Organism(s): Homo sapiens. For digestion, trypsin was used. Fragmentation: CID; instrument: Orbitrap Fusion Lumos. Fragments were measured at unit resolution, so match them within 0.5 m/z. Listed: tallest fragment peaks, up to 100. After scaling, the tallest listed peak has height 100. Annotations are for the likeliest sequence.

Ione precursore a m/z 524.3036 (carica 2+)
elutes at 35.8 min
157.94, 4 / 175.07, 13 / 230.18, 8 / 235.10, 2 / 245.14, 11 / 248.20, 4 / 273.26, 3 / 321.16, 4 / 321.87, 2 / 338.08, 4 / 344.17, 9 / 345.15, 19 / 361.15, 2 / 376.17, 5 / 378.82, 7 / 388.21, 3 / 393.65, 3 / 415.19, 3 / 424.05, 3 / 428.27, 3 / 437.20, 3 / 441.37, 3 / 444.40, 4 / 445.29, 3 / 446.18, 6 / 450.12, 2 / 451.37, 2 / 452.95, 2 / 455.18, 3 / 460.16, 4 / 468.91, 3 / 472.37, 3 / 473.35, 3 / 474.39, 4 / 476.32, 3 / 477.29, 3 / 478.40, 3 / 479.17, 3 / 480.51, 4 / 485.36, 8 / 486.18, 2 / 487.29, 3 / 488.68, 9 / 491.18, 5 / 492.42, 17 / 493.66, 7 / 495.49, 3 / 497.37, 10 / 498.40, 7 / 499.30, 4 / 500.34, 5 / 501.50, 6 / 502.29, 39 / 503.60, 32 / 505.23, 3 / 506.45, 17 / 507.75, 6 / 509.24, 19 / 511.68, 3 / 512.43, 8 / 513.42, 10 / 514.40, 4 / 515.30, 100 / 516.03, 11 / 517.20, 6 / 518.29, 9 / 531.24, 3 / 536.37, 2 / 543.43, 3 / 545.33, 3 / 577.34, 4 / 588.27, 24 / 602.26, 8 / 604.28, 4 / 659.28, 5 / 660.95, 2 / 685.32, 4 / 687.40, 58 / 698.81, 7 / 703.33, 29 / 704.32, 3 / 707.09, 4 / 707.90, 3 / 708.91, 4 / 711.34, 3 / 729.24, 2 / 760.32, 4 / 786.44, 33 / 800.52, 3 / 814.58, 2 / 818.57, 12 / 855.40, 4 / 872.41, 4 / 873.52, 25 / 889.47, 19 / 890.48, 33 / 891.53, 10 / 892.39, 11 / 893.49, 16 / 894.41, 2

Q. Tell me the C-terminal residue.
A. Arginine, i.e. R.

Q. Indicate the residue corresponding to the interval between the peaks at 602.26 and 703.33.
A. For a gap of 101.07, the match is threonine (T), with residue mass 101.05.

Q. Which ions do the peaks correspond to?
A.
y1	175.07
y3	361.15
y4	460.16
y5	531.24
y6	602.26
y7	703.33
b1	345.15
b2	446.18
b4	588.27
b5	687.40
b6	786.44
b7	873.52
y2-NH3	245.14
y3-NH3	344.17
y7-H2O	685.32
b2-H2O	428.27
b7-H2O	855.40
precursor-H2O^2	515.30
y7 13C	704.32

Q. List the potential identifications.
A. [TMT6plex]-DTAAVVSR [firm]